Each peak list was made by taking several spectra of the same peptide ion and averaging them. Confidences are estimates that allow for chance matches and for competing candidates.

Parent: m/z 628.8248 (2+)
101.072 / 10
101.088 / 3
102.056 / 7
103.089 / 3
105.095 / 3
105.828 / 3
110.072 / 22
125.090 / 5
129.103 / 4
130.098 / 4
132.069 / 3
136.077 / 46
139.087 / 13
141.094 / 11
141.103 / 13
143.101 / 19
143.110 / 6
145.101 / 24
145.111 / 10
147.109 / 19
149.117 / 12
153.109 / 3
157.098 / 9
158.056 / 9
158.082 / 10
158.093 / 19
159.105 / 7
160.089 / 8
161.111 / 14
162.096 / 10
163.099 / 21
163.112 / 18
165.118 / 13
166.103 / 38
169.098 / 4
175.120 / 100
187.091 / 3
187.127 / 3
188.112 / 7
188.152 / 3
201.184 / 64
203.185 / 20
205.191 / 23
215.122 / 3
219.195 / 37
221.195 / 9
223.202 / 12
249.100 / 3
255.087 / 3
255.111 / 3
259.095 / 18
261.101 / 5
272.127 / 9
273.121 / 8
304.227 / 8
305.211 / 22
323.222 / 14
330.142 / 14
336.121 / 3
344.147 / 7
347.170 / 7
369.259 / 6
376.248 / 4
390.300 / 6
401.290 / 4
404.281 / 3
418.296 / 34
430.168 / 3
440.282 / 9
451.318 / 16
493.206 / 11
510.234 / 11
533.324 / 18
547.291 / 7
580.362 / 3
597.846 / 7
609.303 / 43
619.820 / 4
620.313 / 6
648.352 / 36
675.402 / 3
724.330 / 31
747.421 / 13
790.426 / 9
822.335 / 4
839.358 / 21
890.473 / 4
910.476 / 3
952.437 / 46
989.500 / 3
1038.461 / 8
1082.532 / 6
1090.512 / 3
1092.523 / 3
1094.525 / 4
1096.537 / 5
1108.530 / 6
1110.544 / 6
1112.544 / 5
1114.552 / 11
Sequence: [iTRAQ8plex]-LDDVYGDR (prob. 99%)
PTMs: an iTRAQ 8-plex tag on the N-terminus
Chemical formula: C47[13C]7H85N14[15N]O19
Calculated mass: 1255.6351 Da
Share of listed intensity explained: 37%
Bond coverage: 6 of 7
Organism: Escherichia coli
Fragment assignments:
immonium Y: 136.077
y1-NH3: 158.093
y1: 175.120
y2-NH3: 273.121
tag ion: 305.211
y3-NH3: 330.142
int(YGD): 336.121
y3: 347.170
a1: 390.300
b1: 418.296
y4-NH3: 493.206
y4: 510.234
b2: 533.324
y5: 609.303
precursor-H2O^2+: 619.820
precursor-NH3^2+: 620.313
b3: 648.352
y6: 724.330
b4: 747.421
y7-NH3: 822.335
y7: 839.358
b5: 910.476
b7: 1082.532

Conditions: Taxon: Escherichia coli. MS2 fragmentation method: HCD.